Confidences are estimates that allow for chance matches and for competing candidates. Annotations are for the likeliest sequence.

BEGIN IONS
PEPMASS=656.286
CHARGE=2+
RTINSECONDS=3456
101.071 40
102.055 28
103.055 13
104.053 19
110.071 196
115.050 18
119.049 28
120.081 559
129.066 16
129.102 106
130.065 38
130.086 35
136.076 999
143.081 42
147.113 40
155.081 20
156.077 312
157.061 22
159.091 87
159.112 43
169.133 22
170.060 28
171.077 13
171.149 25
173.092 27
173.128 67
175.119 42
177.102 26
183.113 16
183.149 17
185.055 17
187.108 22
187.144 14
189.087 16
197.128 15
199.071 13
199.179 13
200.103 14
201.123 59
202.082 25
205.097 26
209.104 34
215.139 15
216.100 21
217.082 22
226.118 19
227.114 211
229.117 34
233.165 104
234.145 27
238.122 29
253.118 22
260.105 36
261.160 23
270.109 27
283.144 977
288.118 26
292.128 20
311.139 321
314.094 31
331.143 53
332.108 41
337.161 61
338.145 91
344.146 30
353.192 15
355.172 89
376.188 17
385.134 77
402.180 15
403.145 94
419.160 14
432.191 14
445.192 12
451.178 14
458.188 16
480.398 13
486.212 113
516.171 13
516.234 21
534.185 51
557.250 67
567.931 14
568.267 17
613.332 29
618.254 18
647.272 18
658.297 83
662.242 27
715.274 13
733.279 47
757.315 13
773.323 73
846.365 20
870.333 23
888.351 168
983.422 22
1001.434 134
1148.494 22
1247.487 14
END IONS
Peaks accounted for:
y1 +H	156.077
y2 +A	227.114
y3 +Q	355.172
y4 +M	486.212
y5 +A	557.250
y6 +T	658.297
y7 +D	773.323
y8 +D	888.351
y9 +I	1001.434
y10 +F	1148.494
b2 +YF	311.139
y2-H2O	209.104
y3-H2O	337.161
y3-NH3	338.145
y8-H2O	870.333
y9-H2O	983.422
a2	283.144
TA-H2O internal	155.081
TA internal	173.092
DT-CO internal	189.087
DT-H2O internal	199.071
QA internal	200.103
ID-CO internal	201.123
DT internal	217.082
ID internal	229.117
FI-CO internal	233.165
MQ internal	260.105
FI internal	261.160
DTA-H2O internal	270.109
DTA internal	288.118
AMQ internal	331.143
DDT internal	332.108
IDD internal	344.146
FID internal	376.188
AMQA internal	402.180
DDTA internal	403.145
DTAM internal	419.160
TAMQ internal	432.191
IDDT internal	445.192
imm(Q)	101.071
imm(M)	104.053
imm(H)	110.071
imm(F)	120.081
imm(Y)	136.076
Peptide matches:
#1 YFIDDTAMQAH (0.99)
Chemical formula: C58H82N14O19S
Calculated monoisotopic mass: 1310.5601 Da
Intensity explained: 78%
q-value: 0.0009
Source protein: Zinc finger protein 593 homolog (CG3224, Q9W3Y0)
Measured neutral mass: 1310.557 Da
Termini: one end was not made by the enzyme
Residues the ladder does not order: none

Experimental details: Material from Drosophila melanogaster was analysed. Proteins were digested with trypsin. Fragmentation: HCD; instrument: Q Exactive.